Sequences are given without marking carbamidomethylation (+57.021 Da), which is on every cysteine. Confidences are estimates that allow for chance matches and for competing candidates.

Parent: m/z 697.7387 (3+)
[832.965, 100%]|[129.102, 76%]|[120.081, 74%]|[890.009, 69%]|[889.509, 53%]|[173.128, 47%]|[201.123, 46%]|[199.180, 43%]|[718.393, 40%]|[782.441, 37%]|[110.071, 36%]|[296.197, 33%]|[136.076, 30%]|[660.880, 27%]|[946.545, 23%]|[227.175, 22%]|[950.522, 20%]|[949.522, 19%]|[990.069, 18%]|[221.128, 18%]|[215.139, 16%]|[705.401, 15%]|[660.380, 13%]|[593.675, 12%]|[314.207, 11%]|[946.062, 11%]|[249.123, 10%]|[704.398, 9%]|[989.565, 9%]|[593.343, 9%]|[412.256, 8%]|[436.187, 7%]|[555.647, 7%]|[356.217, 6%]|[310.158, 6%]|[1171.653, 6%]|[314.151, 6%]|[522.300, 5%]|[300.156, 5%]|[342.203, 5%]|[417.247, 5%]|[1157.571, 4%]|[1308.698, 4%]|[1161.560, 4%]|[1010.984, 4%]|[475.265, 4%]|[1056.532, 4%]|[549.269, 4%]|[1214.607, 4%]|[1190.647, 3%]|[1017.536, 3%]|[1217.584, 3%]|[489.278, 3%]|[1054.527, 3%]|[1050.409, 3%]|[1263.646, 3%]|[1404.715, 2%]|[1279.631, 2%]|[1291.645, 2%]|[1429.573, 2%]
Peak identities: 660.880 y11++, 718.393 y12++ +D, 782.441 y13++ +K, 832.965 y14++ +T, 889.509 y15++ +I, 593.343 y15+++, 989.565 y17++ +SI, 201.123 b2 +LS, 314.207 b3 +I, 1190.647 y10-NH3, 296.197 b3-H2O, 173.128 a2, 199.180 int II-CO, 215.139 int IT, 227.175 int II, 120.081 F immonium, 593.675 y15+++ iso1, 890.009 y15++ iso1, 990.069 y17++ iso1
Candidates, best first:
- LSIITKDLFQVAFNRVAR (90%)
Bond coverage: 7 of 17
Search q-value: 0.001
Protein's organism: Homo sapiens
Order not shown by the fragments: L8-R18

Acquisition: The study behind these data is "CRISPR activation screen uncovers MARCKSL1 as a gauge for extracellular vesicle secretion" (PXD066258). The sample under study is from Homo sapiens. Peptides were produced with trypsin as the protease. Fragmentation was done with HCD.